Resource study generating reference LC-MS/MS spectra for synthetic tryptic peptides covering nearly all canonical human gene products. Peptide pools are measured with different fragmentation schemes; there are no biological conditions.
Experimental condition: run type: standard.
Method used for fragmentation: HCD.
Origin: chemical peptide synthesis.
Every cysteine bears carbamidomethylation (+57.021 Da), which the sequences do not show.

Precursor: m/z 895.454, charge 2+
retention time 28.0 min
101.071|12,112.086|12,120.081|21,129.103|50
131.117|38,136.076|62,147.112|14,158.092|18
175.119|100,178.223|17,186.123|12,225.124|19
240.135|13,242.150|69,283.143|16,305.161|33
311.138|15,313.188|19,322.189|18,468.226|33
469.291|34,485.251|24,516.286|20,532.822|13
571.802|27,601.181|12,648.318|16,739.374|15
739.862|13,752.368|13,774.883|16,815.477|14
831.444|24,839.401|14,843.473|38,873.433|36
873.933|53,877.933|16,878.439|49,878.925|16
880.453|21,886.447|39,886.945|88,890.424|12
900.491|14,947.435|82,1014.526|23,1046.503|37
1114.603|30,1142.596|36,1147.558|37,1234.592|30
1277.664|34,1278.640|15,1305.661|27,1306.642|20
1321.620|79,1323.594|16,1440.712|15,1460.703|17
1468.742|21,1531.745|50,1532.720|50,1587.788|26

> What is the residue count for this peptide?
15 amino acid residues.

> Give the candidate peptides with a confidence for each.
LQARSSTVGNQYYFR
Estimated confidence: 0.99

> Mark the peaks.
101.071 imm Q, 112.086 imm R-NH3, 120.081 imm F, 136.076 imm Y, 158.092 y(1)-NH3, 175.119 y(1), 225.124 b(2)-NH3, 242.150 b(2), 283.143 internal YF-CO, 305.161 y(2)-NH3, 311.138 internal YF, 313.188 b(3), 322.189 y(2), 468.226 y(3)-NH3, 469.291 b(4), 485.251 y(3), 571.802 b(11)²⁺, 648.318 y(4), 739.374 y(12)²⁺, 774.883 y(13)²⁺, 815.477 a(8), 843.473 b(8), 886.447 precursor-H2O²⁺, 886.945 precursor-NH3²⁺, 890.424 y(6), 900.491 b(9), 947.435 y(7), 1014.526 b(10), 1046.503 y(8), 1114.603 a(11), 1142.596 b(11), 1147.558 y(9), 1234.592 y(10), 1277.664 a(12), 1305.661 b(12), 1321.620 y(11), 1460.703 y(12)-NH3, 1531.745 y(13)-NH3

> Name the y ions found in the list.
y1, y2, y3, y4, y6, y7, y8, y9, y10, y11, y12 and y13.